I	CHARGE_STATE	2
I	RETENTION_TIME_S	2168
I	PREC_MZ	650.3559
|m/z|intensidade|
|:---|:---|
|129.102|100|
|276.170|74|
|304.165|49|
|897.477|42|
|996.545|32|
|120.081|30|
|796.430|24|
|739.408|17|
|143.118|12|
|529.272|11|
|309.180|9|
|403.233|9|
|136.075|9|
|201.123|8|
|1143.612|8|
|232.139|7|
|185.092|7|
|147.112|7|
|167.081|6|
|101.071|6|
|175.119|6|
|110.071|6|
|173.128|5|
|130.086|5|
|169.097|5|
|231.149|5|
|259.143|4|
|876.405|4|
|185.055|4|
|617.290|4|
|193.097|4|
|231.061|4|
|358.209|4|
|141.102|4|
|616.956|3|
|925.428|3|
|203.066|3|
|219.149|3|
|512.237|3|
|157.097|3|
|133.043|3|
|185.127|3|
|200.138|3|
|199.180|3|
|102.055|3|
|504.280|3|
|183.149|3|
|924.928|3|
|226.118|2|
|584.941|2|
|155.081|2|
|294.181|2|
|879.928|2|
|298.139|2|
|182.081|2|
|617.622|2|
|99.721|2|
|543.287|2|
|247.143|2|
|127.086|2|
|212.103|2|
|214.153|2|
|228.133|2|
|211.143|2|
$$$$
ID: (+57.02)-VFVTGPLPAEGR (fairly high, 85%)
Modifications: carbamidomethylation on the N-terminus
Monoisotopic mass: 1298.6983 Da
Error: -0.8 ppm
Matched intensity: 75%
Bond coverage: 8 of 11
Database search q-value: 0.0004
Order not fixed by the main ion series: P6-L7, P8-E10
Peak assignments: y1 175.119 | y2 232.139 | y5 529.272 | y7 739.408 | y8 796.430 | y9 897.477 | y10 996.545 | y11 1143.612 | b1 157.097 | b2 304.165 | b3 403.233 | b4 504.280 | b5-H2O 543.287 | a1 129.102 | a2 276.170 | internal GP-CO 127.086 | internal PA-CO 141.102 | internal GP 155.081 | internal PA 169.097 | internal VT-CO 173.128 | internal PL-CO 183.149 | internal VT 201.123 | internal PL 211.143 | internal FV-CO 219.149 | internal FV 247.143 | internal PAE 298.139 | immonium E 102.055 | immonium F 120.081

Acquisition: Recorded for this sample: material: liver. Proteins were cut into peptides with trypsin. Fragmentation type: HCD.